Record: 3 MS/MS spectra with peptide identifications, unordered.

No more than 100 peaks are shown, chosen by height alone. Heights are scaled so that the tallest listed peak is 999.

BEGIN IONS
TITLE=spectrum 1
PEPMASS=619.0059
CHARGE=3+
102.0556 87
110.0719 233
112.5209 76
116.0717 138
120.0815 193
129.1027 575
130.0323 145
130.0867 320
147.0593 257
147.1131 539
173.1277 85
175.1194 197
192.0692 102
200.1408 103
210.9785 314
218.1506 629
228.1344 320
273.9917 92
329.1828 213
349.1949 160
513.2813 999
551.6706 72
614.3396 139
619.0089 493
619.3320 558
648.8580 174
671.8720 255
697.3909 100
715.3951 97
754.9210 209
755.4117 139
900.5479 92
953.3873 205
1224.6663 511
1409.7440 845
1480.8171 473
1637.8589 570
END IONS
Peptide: GRIADLREVVDANVEAK (prob. 0.90)
Modified residues: none | Backbone bonds with an ion: 6 of 16 | Source protein: Glutamine--fructose-6-phosphate aminotransferase [isomerizing] (glmS, P0CI73) | Location: 49-65 | Species: Bacillus subtilis | Neutral mass: 1853.996 Da
Annotation: 102.0556 is imm. E; 129.1027 is y1-H2O; 130.0867 is y1-NH3; 147.1131 is y1; 200.1408 is y2-H2O; 218.1506 is y2; 329.1828 is y3-H2O; 513.2813 is b5; 619.0089 is p+++; 671.8720 is y12++; 754.9210 is b14++; 1224.6663 is b11; 1409.7440 is b13; 1637.8589 is b15

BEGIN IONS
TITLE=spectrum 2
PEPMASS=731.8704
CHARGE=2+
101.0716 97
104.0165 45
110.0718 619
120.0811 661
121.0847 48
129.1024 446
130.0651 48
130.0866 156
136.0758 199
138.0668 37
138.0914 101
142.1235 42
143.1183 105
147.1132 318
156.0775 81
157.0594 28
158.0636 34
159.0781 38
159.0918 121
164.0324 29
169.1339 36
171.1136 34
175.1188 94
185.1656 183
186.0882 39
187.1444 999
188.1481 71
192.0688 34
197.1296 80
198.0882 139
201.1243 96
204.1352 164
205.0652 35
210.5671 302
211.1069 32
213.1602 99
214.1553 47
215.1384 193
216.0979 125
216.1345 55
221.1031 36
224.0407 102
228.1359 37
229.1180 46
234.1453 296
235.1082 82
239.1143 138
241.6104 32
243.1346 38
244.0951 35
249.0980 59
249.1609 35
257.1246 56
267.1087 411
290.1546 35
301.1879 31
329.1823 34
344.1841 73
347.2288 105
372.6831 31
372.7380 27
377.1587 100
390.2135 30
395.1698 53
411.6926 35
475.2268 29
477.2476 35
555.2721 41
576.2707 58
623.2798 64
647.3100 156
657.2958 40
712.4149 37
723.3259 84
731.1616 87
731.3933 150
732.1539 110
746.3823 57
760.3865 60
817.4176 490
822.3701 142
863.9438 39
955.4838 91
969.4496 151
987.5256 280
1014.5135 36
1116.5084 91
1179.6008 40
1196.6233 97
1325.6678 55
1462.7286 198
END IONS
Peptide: HEQIDQAFFLSK (prob. 0.99)
Modified residues: none | Backbone bonds with an ion: 11 of 11 | Source protein: Putative ribosomal RNA large subunit methyltransferase YwbD (ywbD, P39587) | Location: 71-82 | Species: Bacillus subtilis | Neutral mass: 1461.726 Da
Annotation: 101.0716 is imm. Q; 110.0718 is imm. H; 120.0811 is imm. F; 121.0847 is imm. F 13C; 129.1024 is y1-H2O; 130.0866 is y1-NH3; 147.1132 is y1; 216.1345 is y2-H2O; 234.1453 is y2; 239.1143 is a2; 249.0980 is b2-H2O; 267.1087 is b2; 347.2288 is y3; 377.1587 is b3-H2O; 395.1698 is b3; 411.6926 is b7++; 623.2798 is b5; 712.4149 is y6; 822.3701 is b7; 955.4838 is y8; 969.4496 is b8; 1116.5084 is b9; 1179.6008 is y10-NH3; 1196.6233 is y10; 1325.6678 is y11; 1462.7286 is p

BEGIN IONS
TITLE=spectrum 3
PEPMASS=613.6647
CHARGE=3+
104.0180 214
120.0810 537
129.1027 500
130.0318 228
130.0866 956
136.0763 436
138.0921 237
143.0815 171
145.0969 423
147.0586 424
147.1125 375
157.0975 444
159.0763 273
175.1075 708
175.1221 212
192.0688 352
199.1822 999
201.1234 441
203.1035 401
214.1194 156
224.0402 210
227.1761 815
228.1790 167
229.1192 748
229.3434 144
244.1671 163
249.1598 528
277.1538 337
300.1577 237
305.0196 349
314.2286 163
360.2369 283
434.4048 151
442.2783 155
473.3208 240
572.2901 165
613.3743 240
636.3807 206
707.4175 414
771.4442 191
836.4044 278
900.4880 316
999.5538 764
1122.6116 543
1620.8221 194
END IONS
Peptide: TTTSVNLGAC[+71.0371]LAYIGKR (prob. 0.90)
Source protein: Sporulation initiation inhibitor protein Soj (soj, P37522) | Location: 17-33 | Species: Bacillus subtilis | Neutral mass: 1837.972 Da
Annotation: 136.0763 is imm. Y; 175.1075 is a2; 175.1221 is y1; 203.1035 is b2; 360.2369 is y3; 473.3208 is y4; 636.3807 is y5; 707.4175 is y6; 1122.6116 is y10

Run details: Derived from Bacillus subtilis subsp. subtilis str. 168. The digesting enzyme was trypsin. Tandem mass spectra were obtained on Q Exactive.